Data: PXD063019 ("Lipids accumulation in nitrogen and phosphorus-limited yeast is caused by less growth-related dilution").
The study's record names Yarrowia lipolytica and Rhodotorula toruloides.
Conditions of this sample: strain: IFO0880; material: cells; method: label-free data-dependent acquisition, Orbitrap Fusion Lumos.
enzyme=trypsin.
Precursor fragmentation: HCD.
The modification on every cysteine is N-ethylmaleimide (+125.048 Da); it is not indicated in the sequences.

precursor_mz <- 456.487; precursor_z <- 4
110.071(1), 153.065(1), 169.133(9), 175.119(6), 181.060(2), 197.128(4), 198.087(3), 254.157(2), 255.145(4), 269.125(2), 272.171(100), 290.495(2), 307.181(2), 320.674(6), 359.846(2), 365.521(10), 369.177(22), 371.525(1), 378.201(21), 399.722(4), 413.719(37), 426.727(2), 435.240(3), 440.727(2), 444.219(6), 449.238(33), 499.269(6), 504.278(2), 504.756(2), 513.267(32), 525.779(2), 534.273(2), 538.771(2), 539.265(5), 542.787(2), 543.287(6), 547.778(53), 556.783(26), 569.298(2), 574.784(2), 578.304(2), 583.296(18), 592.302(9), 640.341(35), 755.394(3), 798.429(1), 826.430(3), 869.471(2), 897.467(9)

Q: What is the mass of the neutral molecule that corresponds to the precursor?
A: By the relation M = (m/z − 1.00728) × 4, M is 1821.919 Da.

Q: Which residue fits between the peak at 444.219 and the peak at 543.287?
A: Difference 99.068, in line with valine (V) (residue mass 99.068).

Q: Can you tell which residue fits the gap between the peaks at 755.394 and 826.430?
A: Peak-to-peak difference 71.036; matches alanine (A), residue mass 71.037.

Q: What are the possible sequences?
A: LRAYHNAAQSAPVGDPR
Conf.: 99%

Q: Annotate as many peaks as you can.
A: H immonium = 110.071, internal PV-CO = 169.133, y_1 = 175.119, internal PV = 197.128, y_2-NH3 = 255.145, y_2 = 272.171, y_6++ = 320.674, internal PVGD = 369.177, b_10+++ = 371.525, b_6++ = 378.201, b_7++ = 413.719, b_8-NH3++ = 440.727, y_4 = 444.219, b_8++ = 449.238, b_9-NH3++ = 504.756, b_9++ = 513.267, y_5 = 543.287, b_10-H2O++ = 547.778, b_10++ = 556.783, b_11-H2O++ = 583.296, b_11++ = 592.302, y_6 = 640.341, b_6 = 755.394, b_7 = 826.430, a_8 = 869.471, b_8 = 897.467

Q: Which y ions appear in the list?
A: y1, y2, y4, y5 and y6.

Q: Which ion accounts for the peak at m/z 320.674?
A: The signal at m/z 320.674 is annotated y_6++: the last 6 residues (PVGDPR), charge 2+.

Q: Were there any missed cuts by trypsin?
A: 1 altogether: after R2.

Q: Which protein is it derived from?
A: T-complex protein 1 subunit alpha (Rt10032_c08g3569, A0A511KGS4, Rhodotorula toruloides), residues 479 to 495; the same sequence is also encoded elsewhere (other genes: 1).